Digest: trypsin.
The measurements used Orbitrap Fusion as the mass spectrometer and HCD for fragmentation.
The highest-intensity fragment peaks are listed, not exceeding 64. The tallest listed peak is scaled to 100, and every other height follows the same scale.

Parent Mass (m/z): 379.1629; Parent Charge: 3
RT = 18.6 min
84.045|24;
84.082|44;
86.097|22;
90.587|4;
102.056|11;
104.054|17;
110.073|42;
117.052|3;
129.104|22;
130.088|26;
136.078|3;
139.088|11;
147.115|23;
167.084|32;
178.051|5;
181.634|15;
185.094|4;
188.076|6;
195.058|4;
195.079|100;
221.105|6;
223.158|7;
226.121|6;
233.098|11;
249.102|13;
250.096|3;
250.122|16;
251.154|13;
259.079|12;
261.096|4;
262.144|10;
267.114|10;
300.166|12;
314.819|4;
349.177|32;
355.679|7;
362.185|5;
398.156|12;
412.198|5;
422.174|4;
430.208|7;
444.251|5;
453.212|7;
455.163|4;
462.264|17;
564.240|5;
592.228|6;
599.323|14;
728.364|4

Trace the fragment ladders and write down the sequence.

The precursor appears at m/z 379.1629 with charge 3+; its neutral mass is 1134.467 Da.

y ladder, starting at 19.018 for water plus a proton, read from the C-terminus:
y1 147.115: +128.097 = K
y2 262.144: +115.029 = D
y3 349.177: +87.033 = S
y4 462.264: +113.087 = L/I
y5 599.323: +137.059 = H
y6 728.364: +129.041 = E
From the last y ion to the whole peptide (MH+): 407.11 = residues not identified by this step

What the steps support is <gap 407.11>EHLSDK; they leave the rest open. Any L could be I.

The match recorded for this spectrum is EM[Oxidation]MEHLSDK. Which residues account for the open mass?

407.11 = EM[Oxidation]M (calculated 407.118)
Its calculated mass is 1134.469 Da, and the precursor gives 1134.467.

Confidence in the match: good, 95%
Peak assignments:
147.115 y1
262.144 y2
349.177 y3
462.264 y4
599.323 y5
300.166 y5 2+
728.364 y6
430.208 y7 2+
129.104 y1-H2O
130.088 y1-NH3
444.251 y4-H2O
355.679 y6-H2O 2+
259.079 b2-H2O
102.056 a1
398.156 MEH internal
84.045 imm(E-H2O)
84.082 imm(K-NH3)
86.097 imm(L/I)
104.054 imm(M)
110.073 imm(H)